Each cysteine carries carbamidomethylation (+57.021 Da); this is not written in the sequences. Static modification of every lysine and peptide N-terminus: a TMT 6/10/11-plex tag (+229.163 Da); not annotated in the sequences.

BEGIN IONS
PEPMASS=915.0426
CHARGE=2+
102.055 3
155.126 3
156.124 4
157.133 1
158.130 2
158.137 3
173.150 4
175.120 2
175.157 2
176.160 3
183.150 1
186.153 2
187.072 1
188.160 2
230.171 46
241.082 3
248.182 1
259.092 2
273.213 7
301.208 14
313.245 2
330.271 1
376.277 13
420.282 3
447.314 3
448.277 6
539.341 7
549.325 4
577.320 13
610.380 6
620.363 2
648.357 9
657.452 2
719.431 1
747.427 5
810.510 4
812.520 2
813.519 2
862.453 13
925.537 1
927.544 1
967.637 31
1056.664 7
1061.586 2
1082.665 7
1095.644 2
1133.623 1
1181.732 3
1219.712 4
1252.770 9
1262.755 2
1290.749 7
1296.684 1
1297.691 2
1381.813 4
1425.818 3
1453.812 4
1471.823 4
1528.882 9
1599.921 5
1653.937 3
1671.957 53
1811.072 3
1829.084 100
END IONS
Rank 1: AFEAVDKAYK [99%]
Monoisotopic mass: 1828.0703 Da
Intensity explained: 71%
Backbone bonds with an ion: 9 of 9
Protein: DnaJ homolog subfamily C member 8 (DNAJC8, O75937)
Residues: 99-108
Order not shown by the fragments: none
Fragment matches: Imm-E 102.055 | intact tag 230.171 | a1 273.213 | b1 301.208 | y1 376.277 | a2 420.282 | b2 448.277 | y2 539.341 | a3 549.325 | b3 577.320 | y3 610.380 | a4 620.363 | b4 648.357 | a5 719.431 | b5 747.427 | b6 862.453 | y4 967.637 | y5 1082.665 | y6 1181.732 | b7 1219.712 | y7 1252.770 | a8 1262.755 | b8 1290.749 | y8 1381.813 | a9 1425.818 | b9 1453.812 | y9 1528.882 | p 1829.084

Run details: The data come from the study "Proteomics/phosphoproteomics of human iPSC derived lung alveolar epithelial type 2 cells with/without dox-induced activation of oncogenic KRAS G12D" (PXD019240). Taxon: Homo sapiens. Conditions of this sample: strain: iPSC line with NKX2-1 GFP and SFTPC tdTomato reporters; material: iPSC-derived alveolar epithelial type 2 cells; genotype: doxycycline-inducible KRAS G12D in AAVS1; extract: whole proteome; tmt mix: doxycycline vs vehicle. Digested with trypsin. Instrument: Q Exactive HF-X. The software merged each recognised isotope cluster into one peak at charge 1.